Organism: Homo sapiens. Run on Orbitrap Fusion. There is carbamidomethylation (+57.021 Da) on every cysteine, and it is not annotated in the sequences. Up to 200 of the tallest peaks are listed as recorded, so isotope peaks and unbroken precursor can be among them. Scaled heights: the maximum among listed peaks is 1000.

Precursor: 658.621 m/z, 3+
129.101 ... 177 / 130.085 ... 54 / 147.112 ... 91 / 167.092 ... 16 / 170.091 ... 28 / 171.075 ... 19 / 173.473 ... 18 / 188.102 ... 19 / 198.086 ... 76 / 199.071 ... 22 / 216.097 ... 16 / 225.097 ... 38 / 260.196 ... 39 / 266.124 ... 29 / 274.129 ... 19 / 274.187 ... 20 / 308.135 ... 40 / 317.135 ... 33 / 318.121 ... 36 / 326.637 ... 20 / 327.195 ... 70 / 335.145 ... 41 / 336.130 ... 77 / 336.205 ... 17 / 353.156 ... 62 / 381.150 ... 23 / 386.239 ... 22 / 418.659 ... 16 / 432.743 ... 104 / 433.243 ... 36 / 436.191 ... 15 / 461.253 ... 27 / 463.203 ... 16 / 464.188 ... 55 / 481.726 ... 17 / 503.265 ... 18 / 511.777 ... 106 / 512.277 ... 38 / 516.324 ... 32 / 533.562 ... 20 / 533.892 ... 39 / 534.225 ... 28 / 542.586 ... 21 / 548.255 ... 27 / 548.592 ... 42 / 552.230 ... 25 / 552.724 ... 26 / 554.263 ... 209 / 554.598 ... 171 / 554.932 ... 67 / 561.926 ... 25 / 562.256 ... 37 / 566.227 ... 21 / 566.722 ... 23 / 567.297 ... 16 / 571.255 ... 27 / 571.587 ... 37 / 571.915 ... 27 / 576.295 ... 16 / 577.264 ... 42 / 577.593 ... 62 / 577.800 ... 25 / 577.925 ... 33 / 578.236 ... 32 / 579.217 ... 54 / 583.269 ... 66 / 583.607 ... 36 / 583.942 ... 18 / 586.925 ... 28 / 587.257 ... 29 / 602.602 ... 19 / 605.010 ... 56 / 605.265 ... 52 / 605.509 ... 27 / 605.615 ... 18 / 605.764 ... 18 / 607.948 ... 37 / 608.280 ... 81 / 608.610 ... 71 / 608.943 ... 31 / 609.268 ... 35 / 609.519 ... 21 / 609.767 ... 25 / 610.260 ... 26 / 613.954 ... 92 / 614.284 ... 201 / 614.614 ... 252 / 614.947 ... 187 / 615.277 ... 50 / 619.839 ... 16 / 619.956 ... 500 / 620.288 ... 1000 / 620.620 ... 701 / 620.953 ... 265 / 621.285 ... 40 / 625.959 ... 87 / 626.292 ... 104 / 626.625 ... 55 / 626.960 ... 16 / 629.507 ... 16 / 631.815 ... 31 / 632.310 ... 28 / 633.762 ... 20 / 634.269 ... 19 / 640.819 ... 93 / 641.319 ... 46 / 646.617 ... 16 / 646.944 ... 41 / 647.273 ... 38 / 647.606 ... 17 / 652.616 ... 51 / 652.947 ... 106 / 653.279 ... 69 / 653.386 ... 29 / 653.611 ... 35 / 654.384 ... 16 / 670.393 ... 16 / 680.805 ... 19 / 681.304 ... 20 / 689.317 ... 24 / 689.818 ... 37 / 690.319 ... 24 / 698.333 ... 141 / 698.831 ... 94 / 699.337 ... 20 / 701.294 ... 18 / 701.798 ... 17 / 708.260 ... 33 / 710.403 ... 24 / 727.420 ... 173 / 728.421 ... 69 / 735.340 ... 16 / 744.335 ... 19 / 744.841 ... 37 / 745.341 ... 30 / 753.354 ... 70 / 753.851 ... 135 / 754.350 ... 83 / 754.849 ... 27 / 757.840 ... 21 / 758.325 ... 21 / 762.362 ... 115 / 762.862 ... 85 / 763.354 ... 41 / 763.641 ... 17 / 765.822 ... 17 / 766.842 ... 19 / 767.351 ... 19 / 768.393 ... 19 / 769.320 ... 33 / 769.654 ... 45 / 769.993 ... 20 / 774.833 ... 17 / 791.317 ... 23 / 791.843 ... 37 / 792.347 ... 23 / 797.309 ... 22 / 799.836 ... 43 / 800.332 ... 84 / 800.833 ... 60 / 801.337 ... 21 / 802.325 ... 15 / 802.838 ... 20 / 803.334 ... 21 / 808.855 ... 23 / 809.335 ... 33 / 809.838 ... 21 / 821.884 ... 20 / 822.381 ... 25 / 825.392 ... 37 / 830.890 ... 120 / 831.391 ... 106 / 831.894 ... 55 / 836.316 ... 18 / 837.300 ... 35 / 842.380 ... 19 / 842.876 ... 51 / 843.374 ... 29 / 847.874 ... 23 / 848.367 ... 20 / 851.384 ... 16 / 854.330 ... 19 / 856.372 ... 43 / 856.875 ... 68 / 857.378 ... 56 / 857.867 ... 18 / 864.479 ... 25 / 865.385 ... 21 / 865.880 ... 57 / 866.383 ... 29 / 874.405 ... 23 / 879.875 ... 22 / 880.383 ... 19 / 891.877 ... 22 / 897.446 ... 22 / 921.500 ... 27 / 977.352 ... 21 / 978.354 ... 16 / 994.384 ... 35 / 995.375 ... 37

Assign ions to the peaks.
147.112 (y1 +K), 260.196 (y2 +I), 825.392 (y7), 481.726 (y8²⁺ +H), 879.875 (y15²⁺), 586.925 (y15³⁺), 216.097 (b2 +QS), 353.156 (b3 +H), 854.330 (b7), 129.101 (y1-H2O), 130.085 (y1-NH3), 386.239 (y4-H3PO4), 670.393 (y6-H3PO4), 727.420 (y7-H3PO4), 864.479 (y8-H3PO4), 432.743 (y8-H3PO4²⁺), 921.500 (y9-H3PO4), 461.253 (y9-H3PO4²⁺), 511.777 (y10-H3PO4²⁺), 576.295 (y11-H3PO4²⁺), 640.819 (y12-H3PO4²⁺), 680.805 (y12-H2O²⁺), 681.304 (y12-NH3²⁺), 698.333 (y13-H3PO4²⁺), 762.362 (y14-H3PO4²⁺), 802.838 (y14-NH3²⁺), 830.890 (y15-H3PO4²⁺), 874.405 (y16-H3PO4²⁺), 198.086 (b2-H2O), 199.071 (b2-NH3), 335.145 (b3-H2O), 336.130 (b3-NH3), 463.203 (b4-H2O), 464.188 (b4-NH3), 578.236 (b5-H2O), 579.217 (b5-NH3), 708.260 (b6-NH3), 836.316 (b7-H2O), 837.300 (b7-NH3), 418.659 (b7-H2O²⁺), 994.384 (b9-H2O), 995.375 (b9-NH3), 566.227 (b10-H2O²⁺), 566.722 (b10-NH3²⁺), 765.822 (b14-NH3²⁺), 865.385 (b16-H3PO4²⁺), 188.102 (a2), 625.959 (precursor-H3PO4³⁺), 652.616 (precursor-H2O³⁺), 652.947 (precursor-NH3³⁺), 381.150 (int. HQD), 433.243 (y8-H3PO4²⁺ isotope), 512.277 (y10-H3PO4²⁺ isotope), 587.257 (y15³⁺ isotope), 626.292 (precursor-H3PO4³⁺ isotope), 626.625 (precursor-H3PO4³⁺ 2nd isotope), 626.960 (precursor-H3PO4³⁺ 3rd isotope), 641.319 (y12-H3PO4²⁺ isotope), 653.279 (precursor-NH3³⁺ isotope), 653.611 (precursor-NH3³⁺ 2nd isotope), 698.831 (y13-H3PO4²⁺ isotope), 699.337 (y13-H3PO4²⁺ 2nd isotope), 728.421 (y7-H3PO4 isotope), 762.862 (y14-H3PO4²⁺ isotope), 763.354 (y14-H3PO4²⁺ 2nd isotope), 803.334 (y14-NH3²⁺ isotope), 831.391 (y15-H3PO4²⁺ isotope), 831.894 (y15-H3PO4²⁺ 2nd isotope), 880.383 (y15²⁺ isotope)

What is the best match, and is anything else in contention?
QSHQDEETGHGQRGS[Phospho]IK, probability 99%